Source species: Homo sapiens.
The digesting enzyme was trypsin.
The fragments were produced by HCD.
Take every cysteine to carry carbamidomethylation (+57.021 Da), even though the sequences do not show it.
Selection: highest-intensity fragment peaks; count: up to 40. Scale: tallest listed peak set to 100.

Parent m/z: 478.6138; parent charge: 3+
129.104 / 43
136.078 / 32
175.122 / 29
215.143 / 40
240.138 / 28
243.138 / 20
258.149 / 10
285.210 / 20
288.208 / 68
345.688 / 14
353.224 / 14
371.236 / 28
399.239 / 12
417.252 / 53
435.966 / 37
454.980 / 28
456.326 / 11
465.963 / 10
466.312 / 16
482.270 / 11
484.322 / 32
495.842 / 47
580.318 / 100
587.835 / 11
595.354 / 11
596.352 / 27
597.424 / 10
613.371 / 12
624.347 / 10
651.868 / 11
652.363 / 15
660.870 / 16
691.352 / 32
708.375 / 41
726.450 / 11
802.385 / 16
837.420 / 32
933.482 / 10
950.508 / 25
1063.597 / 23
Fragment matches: 175.12: y1 +R; 288.21: y2 +L; 417.25: y3 +E; 580.32: y4 +Y; 708.38: y5 +Q; 837.42: y6 +E; 950.51: y7 +I; 1063.60: y8 +L; 596.35: y9++ +K; 399.24: y3-H2O; 691.35: y5-NH3; 345.69: y5-H2O++; 933.48: y7-NH3; 587.84: y9-NH3++; 215.14: internal-IE-CO; 243.14: internal-IE; 484.32: internal-KLIE; 136.08: immonium Y
First choice: LKKLIEQYELR at M+1 (prob. 90%)
Mods: none | Explained intensity: 59% | Bonds covered: 9 of 10 | Protein: Alpha-taxilin (TXLNA, P40222) | Position in protein: 309-319 | Taxon: Homo sapiens | Measured neutral mass: 1432.820 Da (M+1 peak) | Residues the ladder does not order: L1-K2